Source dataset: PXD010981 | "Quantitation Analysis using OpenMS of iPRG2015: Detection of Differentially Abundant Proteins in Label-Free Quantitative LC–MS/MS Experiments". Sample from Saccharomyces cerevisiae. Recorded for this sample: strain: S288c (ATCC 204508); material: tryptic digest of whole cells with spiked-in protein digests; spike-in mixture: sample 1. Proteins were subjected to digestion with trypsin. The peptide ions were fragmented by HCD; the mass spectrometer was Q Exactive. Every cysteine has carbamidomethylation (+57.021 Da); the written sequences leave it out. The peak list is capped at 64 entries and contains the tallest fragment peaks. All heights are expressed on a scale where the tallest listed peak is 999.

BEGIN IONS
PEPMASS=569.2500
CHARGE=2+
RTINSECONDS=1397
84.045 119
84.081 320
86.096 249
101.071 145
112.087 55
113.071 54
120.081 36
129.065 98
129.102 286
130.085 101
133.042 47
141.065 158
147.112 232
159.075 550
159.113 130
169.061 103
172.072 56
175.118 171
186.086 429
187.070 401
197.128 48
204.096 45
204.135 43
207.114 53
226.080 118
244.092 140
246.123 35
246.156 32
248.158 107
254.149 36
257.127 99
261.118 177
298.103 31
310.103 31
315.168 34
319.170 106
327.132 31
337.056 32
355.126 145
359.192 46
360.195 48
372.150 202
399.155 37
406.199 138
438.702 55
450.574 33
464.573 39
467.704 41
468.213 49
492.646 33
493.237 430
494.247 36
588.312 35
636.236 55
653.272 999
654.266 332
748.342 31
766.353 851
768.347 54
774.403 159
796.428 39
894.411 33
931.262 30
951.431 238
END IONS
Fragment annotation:
Imm-Q-NH3: 84.045
Imm-L/I: 86.096
Imm-Q: 101.071
Imm-R-NH3: 112.087
AG internal: 129.065
Imm-C(cam): 133.042
a_2: 159.075
b_2-H2O: 169.061
y_1: 175.118
GQ internal: 186.086
b_2: 187.070
b_3-H2O: 226.080
b_3: 244.092
y_3: 319.170
y_6(2+): 327.132
b_4-NH3: 355.126
b_4: 372.150
y_4: 406.199
y_8-H2O(2+): 438.702
y_9-NH3(2+): 467.704
b_5-NH3: 468.213
y_5: 493.237
y_6-NH3: 636.236
y_6: 653.272
y_7-H2O: 748.342
y_7: 766.353
y_8: 894.411
y_9: 951.431
Peptide call: N[Deamidated]AGQICSSGSR
Match confidence: 98%
Other possibilities: none in contention
Mods: deamidation on N1; Calculated monoisotopic mass: 1136.4880 Da; Mass error: -2.3 ppm; Bonds covered: 8 of 10; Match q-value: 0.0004; Protein: Magnesium-activated aldehyde dehydrogenase, cytosolic (ALD6, P54115); Residues: 301-311; Protein's organism: Saccharomyces cerevisiae; Order taken from the database: N1-A2, G9-S10